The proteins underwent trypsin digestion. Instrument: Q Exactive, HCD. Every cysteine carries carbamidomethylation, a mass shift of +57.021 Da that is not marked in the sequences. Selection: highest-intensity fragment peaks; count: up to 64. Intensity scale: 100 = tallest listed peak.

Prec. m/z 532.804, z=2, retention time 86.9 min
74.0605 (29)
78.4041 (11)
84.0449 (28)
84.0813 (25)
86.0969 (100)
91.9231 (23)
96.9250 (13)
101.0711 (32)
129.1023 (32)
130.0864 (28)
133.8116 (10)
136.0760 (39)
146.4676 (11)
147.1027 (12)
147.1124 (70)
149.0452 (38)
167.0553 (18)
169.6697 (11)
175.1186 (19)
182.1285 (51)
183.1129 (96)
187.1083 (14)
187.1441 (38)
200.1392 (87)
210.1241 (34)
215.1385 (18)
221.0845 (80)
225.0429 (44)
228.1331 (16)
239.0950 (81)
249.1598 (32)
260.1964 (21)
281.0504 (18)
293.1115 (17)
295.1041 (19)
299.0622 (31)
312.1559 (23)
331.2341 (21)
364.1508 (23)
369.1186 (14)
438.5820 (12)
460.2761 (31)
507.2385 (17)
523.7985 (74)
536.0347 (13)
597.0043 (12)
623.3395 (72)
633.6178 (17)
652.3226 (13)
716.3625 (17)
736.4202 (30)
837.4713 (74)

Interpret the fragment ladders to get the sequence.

Given a precursor m/z of 532.804 and a charge of 2+, the neutral mass equals 1063.593 Da.

Stepping through the y ions from the C-terminus, beginning from water plus a proton (19.018):
y1 147.1124: +128.0946 = K
y2 260.1964: +113.0840 = L/I
y3 331.2341: +71.0377 = A
y4 460.2761: +129.0420 = E
y5 623.3395: +163.0634 = Y
y6 736.4202: +113.0807 = L/I
y7 837.4713: +101.0511 = T
MH+ - last y ion: 227.13 = perhaps A + R, or L/I + N, or Q + V (order unknown)

So far the sequence reads [gap 227.13]TLYEALK, with masses in place of the unread parts. L = Leu or Ile.

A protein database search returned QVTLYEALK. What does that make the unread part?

227.13 Da is QV, whose residues add up to 227.127.
Calculated mass 1063.591 Da; observed 1063.593 Da.

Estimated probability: 0.99
Peak identities: 74.0605: imm(T), 84.0449: imm(E-H2O), 84.0813: imm(K-NH3), 86.0969: imm(L/I), 101.0711: a_1, 129.1023: y_1-H2O, 130.0864: y_1-NH3, 136.0760: imm(Y), 147.1124: y_1, 187.1441: TL-CO internal, 200.1392: a_2, 210.1241: b_2-H2O, 215.1385: TL internal, 228.1331: b_2, 260.1964: y_2, 293.1115: YE internal, 312.1559: b_3-NH3, 331.2341: y_3, 364.1508: YEA internal, 460.2761: y_4, 523.7985: prec-H2O 2+, 623.3395: y_5, 716.3625: b_6-H2O, 736.4202: y_6, 837.4713: y_7